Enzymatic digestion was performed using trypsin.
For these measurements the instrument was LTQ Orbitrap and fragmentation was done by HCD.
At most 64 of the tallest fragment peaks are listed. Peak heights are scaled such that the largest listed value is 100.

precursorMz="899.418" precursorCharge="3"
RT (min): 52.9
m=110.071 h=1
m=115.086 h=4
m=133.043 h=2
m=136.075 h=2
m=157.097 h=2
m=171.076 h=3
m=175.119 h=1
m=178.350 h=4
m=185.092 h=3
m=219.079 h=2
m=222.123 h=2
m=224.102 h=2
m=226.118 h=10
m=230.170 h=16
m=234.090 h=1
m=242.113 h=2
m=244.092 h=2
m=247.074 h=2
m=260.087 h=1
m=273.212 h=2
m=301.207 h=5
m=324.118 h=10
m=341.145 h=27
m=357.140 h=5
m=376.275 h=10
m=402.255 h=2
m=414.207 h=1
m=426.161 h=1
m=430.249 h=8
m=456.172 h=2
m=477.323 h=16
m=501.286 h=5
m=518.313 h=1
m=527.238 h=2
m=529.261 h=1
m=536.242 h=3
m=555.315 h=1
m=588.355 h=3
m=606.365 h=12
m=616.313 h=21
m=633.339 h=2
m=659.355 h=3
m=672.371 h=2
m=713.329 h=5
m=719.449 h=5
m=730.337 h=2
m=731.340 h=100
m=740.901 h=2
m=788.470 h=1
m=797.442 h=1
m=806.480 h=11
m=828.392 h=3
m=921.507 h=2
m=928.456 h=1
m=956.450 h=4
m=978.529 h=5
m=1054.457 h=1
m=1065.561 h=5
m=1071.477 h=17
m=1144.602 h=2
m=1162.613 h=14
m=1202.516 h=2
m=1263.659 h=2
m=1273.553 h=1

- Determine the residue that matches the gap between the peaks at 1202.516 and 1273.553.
  The spacing of 71.037 matches alanine (A), whose residue mass is 71.037.

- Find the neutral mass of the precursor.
  2695.232 Da; that is (m/z − 1.00728) times 3.

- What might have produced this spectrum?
  [TMT6plex]-AEADDPQDMAC[Carbamidomethyl]TPSGDSLETK[TMT6plex] (prob. 99%)

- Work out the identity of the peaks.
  [(376.275, "y1"), (477.323, "y2"), (606.365, "y3"), (719.449, "y4"), (806.480, "y5"), (921.507, "y6"), (978.529, "y7"), (1065.561, "y8"), (1162.613, "y9"), (1263.659, "y10"), (301.207, "b1"), (430.249, "b2"), (501.286, "b3"), (616.313, "b4"), (731.340, "b5"), (828.392, "b6"), (956.450, "b7"), (1071.477, "b8"), (1202.516, "b9"), (1273.553, "b10"), (588.355, "y3-H2O"), (788.470, "y5-H2O"), (1144.602, "y9-H2O"), (713.329, "b5-H2O"), (1054.457, "b8-NH3"), (273.212, "a1"), (402.255, "a2"), (928.456, "a7"), (157.097, "internal PS-CO"), (185.092, "internal PS"), (219.079, "internal DM-CO"), (224.102, "internal PSG-H2O"), (226.118, "internal PQ"), (242.113, "internal PSG"), (244.092, "internal QD"), (247.074, "internal DM"), (260.087, "internal SGD"), (341.145, "internal DPQ"), (357.140, "internal PSGD"), (456.172, "internal DDPQ"), (133.043, "immonium C(cam)"), (230.170, "whole tag")]

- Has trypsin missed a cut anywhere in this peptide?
  Missed cleavages: none.

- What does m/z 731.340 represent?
  For m/z 731.340, the assignment is b5: the first 5 residues (AEADD), charge 1+.